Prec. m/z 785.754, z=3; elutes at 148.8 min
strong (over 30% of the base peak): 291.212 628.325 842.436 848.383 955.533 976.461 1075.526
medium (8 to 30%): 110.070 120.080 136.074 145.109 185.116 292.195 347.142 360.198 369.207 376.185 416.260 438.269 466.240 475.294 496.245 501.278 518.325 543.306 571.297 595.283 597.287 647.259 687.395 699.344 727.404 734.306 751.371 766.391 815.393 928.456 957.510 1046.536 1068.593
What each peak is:
848.38,y8
976.46,y10
1075.53,y11
416.26,b3
727.40,b6
842.44,b7
955.53,b8
1068.59,b9
734.31,y7-NH3
145.11,intact tag
Interpretation: (itraq4)-SLAPDVDILLVVGAPNSSNSSR
Reliability: 0.90
Could also be: none
Modified residues: an iTRAQ 4-plex tag on the N-terminus | Chemical formula: C98[13C]3H171N28[15N]O35 | Theoretical neutral mass: 2354.2563 Da | Cleavages seen: 8 of 21 | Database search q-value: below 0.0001 | Organism: Acidithiobacillus ferrooxidans | Precursor neutral mass: 2354.240 Da

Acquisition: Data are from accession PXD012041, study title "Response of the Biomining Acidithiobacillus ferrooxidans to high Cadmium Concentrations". Taxon: Acidithiobacillus ferrooxidans ATCC 53993. Sample conditions: strain: ATCC 53993; material: cells; itraq mix: control (114), adapted to 100 mM CdSO4 (115), 60 min shock in 75 mM CdSO4 (116). The peptides come from proteins digested with trypsin. The data come from TripleTOF 5600.